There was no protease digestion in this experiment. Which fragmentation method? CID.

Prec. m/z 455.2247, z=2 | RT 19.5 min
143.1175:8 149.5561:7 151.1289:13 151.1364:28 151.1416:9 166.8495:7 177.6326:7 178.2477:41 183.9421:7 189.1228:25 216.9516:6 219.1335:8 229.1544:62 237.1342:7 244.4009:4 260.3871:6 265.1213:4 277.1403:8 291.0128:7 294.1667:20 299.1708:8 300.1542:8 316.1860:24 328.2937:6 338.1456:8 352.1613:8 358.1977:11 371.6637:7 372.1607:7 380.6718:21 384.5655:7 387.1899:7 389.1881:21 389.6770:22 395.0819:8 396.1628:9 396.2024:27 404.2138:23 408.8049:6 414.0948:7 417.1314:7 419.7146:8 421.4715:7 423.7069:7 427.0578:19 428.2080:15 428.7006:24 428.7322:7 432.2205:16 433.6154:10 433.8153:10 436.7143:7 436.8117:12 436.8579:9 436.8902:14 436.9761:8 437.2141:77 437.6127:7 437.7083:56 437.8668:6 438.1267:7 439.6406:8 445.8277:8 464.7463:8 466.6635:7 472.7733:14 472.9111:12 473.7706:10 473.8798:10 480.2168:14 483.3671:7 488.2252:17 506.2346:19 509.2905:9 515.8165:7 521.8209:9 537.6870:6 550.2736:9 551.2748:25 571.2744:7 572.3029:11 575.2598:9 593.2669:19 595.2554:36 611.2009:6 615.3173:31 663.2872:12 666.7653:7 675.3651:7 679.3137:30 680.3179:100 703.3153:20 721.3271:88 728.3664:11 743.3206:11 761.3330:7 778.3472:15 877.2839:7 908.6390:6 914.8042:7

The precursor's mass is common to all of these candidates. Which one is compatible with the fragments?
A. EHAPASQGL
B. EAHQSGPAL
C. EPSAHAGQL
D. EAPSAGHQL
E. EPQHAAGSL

Choose A, EHAPASQGL. Number of matched b and y ions: 9 for A, 4 for B, 3 for C, 2 for D and 3 for E.

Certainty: 99%
Fragment ions: y2 at 189.1228 | y3-H2O at 299.1708 | y3-NH3 at 300.1542 | b3 at 338.1456 | b7-H2O++ at 352.1613 | b8-H2O++ at 380.6718 | y4-NH3 at 387.1899 | b8++ at 389.6770 | y4 at 404.2138 | b5-H2O at 488.2252 | b5 at 506.2346 | y6 at 572.3029 | b6-H2O at 575.2598 | b6 at 593.2669 | b7-H2O at 703.3153 | b7 at 721.3271 | b8 at 778.3472